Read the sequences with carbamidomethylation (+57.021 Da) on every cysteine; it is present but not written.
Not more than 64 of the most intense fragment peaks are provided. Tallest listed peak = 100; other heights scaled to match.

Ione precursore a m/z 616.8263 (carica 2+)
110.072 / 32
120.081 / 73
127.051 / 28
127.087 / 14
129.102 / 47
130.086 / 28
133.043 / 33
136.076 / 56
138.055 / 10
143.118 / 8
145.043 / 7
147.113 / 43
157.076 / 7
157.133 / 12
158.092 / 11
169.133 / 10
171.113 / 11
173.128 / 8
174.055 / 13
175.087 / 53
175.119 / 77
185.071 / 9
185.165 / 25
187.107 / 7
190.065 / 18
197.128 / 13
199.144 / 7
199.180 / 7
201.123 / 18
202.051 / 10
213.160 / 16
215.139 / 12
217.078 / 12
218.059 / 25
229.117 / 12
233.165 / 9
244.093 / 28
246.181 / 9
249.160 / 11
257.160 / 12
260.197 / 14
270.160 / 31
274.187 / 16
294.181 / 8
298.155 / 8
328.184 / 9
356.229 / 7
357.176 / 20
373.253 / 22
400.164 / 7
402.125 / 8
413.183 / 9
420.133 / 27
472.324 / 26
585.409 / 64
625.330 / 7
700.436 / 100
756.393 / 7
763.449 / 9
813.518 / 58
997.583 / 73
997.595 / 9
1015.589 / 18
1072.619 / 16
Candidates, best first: {"CGW[+15.9949]LDLVVVR": "90%"}
Elemental formula: C55H89N15O15S; Precursor mass error: -0.2 ppm; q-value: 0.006; Residues whose order the peaks leave open: none
Identified fragments:
133.04 → a1+
158.09 → y1-NH3+
175.12 → y1+
185.17 → internal LV-CO
190.07 → a2+
199.14 → internal VV
201.12 → internal LD-CO
213.16 → internal LV
218.06 → b2+
229.12 → internal LD
257.16 → y2-NH3+
274.19 → y2+
328.18 → internal DLV
356.23 → y3-NH3+
373.25 → y3+
402.13 → b3-H2O+
420.13 → b3+
472.32 → y4+
585.41 → y5+
700.44 → y6+
813.52 → y7+
997.58 → y8-H2O+
1015.59 → y8+
1072.62 → y9+

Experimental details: Organisms in this study: Spodoptera frugiperda and Trichoplusia ni. The sample: strain: Sf21; material: cells; extract: tryptic peptides, high pH reversed-phase prefractionated; method: MaxQuant Andromeda peak list, HCD FTMS. Protease for the digest: trypsin. Fragment m/z values are singly charged equivalents where a charge could be assigned, and as recorded otherwise.